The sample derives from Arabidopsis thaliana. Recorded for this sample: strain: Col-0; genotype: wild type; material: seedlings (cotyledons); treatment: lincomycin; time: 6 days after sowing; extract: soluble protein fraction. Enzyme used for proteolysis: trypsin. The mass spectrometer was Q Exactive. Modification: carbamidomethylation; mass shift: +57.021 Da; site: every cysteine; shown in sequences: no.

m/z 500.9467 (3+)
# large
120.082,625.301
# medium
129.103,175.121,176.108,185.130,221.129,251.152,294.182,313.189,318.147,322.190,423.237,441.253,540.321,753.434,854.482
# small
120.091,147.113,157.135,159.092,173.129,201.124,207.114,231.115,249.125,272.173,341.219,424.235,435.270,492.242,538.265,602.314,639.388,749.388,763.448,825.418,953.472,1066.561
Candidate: IALHLQSLSDFTR - confident, 99%
Modified residues: none | Molecular formula: C67H109N19O20 | Species: Arabidopsis thaliana | Precursor neutral mass: 1499.818 Da
Assignments: 120.082 is imm. F | 157.135 is a2+ | 173.129 is SL-CO internal | 175.121 is y1+ | 185.130 is b2+ | 201.124 is SL internal | 221.129 is FT-CO internal | 231.115 is FT-H2O internal | 249.125 is FT internal | 251.152 is LH internal | 322.190 is ALH internal | 423.237 is y3+ | 435.270 is b4+ | 538.265 is y4+ | 602.314 is y10++ | 625.301 is y5+ | 763.448 is b7+ | 825.418 is y7+ | 953.472 is y8+ | 1066.561 is y9+